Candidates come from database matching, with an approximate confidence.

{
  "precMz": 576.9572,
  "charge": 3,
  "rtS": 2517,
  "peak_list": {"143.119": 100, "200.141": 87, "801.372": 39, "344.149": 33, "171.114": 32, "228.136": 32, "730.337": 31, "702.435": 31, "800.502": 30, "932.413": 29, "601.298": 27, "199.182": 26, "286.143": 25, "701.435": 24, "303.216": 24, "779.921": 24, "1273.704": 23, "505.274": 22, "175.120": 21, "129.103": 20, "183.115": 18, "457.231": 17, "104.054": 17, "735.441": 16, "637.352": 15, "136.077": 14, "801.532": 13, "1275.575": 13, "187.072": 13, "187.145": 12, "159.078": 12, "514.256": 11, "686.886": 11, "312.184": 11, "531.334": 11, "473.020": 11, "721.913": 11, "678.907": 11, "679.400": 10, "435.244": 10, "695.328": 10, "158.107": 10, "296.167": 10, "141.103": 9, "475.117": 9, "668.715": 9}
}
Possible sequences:
- NLILDDLMAESMAHR 99%
Modified residues: none
Bonds covered: 8 of 14
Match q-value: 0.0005
From protein: Cell wall biosynthesis glycosyltransferase (C3Y92_18885, A0A4P6HPG5)
Observed mass: 1727.850 Da
Stretches of unproven order: N1-L2, I3-L7, M12-A13
Peak assignments:
* 104.054 = immonium M
* 175.120 = y1
* 200.141 = a2
* 228.136 = b2
* 312.184 = y2
* 344.149 = internal LDD
* 457.231 = internal ILDD
* 514.256 = y4
* 601.298 = y5
* 730.337 = y6
* 801.372 = y7
* 932.413 = y8

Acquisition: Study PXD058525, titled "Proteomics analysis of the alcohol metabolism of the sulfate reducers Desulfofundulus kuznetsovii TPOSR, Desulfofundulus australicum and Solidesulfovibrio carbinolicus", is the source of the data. Sample conditions: material: cells; genotype: wild type; treatment: electron donor: methanol; dose: 20 mM; medium: sulfate basal medium with cobalt and vitamin B12; time: mid-exponential phase. The sample was digested using trypsin. MS instrument: Orbitrap Exploris 480 | fragmentation: HCD.